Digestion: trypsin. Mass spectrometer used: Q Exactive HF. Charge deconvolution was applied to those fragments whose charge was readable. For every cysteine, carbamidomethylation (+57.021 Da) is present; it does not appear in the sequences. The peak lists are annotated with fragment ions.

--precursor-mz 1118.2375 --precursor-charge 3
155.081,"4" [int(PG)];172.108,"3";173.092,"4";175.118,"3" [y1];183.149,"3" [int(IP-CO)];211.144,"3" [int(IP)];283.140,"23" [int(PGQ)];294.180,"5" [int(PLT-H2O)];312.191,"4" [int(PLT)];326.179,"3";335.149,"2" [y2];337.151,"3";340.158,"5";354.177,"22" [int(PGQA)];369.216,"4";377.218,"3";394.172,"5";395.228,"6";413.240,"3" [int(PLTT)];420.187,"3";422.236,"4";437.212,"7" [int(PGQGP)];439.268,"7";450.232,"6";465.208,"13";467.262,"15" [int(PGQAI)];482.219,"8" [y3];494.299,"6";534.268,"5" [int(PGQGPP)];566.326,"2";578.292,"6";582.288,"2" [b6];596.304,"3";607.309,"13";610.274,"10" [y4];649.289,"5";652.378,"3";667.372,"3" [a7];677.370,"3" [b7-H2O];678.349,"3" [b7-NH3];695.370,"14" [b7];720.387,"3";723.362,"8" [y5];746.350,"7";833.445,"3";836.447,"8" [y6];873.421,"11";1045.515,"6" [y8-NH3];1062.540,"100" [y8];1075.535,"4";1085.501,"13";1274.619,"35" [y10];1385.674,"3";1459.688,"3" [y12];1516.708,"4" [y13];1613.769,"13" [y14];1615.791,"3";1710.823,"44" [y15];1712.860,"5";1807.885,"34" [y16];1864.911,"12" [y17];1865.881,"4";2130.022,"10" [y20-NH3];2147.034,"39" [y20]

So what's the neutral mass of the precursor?
3351.691 Da. Working: subtract the proton mass 1.00728 from the m/z, then multiply by 3.

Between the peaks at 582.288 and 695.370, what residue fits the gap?
Peak-to-peak difference 113.082; matches leucine or isoleucine (L/I), residue mass 113.084.

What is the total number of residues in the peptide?
It contains 32 residues.

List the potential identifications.
VEPGQAIPLTTVPGQGPPPGGQPDPELLQFCR (confident)

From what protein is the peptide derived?
Chondroitin sulfate proteoglycan 4 (Cspg4, A0A9J7JMH9), residues 2279 to 2310; number of other genes with the same peptide: 2.